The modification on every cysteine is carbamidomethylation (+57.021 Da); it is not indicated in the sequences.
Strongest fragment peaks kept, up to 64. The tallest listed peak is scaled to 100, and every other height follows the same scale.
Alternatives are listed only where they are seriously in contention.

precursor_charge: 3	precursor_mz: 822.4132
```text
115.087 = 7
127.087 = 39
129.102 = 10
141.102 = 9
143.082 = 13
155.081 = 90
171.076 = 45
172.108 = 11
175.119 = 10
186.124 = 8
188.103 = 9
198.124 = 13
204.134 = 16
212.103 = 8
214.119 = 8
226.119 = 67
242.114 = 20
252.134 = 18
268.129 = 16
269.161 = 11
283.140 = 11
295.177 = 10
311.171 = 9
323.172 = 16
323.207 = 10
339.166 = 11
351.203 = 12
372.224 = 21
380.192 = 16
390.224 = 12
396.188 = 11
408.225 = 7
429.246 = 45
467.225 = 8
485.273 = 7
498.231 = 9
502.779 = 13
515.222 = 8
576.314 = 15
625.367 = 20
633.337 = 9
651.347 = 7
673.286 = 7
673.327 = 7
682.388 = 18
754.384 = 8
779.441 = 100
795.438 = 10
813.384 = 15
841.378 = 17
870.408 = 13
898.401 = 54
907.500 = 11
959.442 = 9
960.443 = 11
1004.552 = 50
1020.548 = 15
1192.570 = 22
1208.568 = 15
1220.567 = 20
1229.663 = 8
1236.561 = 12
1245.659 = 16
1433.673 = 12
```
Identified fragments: {"y2 +GK": 204.134, "y4 +PA": 372.224, "y5 +G": 429.246, "y7 +PV": 625.367, "y8 +G": 682.388, "y9 +P": 779.441, "y9(2+)": 390.224, "y11 +GA": 907.500, "y12 +P": 1004.552, "y12(2+)": 502.779, "y15 +PGA": 1229.663, "b5": 515.222, "b7 +TG": 673.286, "b14": 1236.561, "y1-18": 129.102, "y2-18": 186.124, "a14": 1208.568, "int(PGA)": 226.119, "int(GPS)": 242.114, "int(GPP)": 252.134, "int(GAPG)": 283.140, "int(GPVG)": 311.171, "int(PPGA)": 323.172, "int(PSGP)": 339.166, "int(PGPV)": 351.203, "int(PGAPG)": 380.192, "int(PGPVG)": 408.225}
Top hit: GDRGETGPSGPPGAPGAPGAPGPVGPAGK (confidence 90%)
Formula: C105H165N33O36
Calculated monoisotopic mass: 2464.2095 Da
Explained intensity: 48%
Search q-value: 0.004
Neutral mass: 2464.218 Da
Order not shown by the fragments: G1-E5, T6-G7, P8-A14, P15-A17, G19-A20, P23-V24, P26-A27, G28-K29

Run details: Proteins were cut into peptides with trypsin. Analysis was carried out on Q Exactive.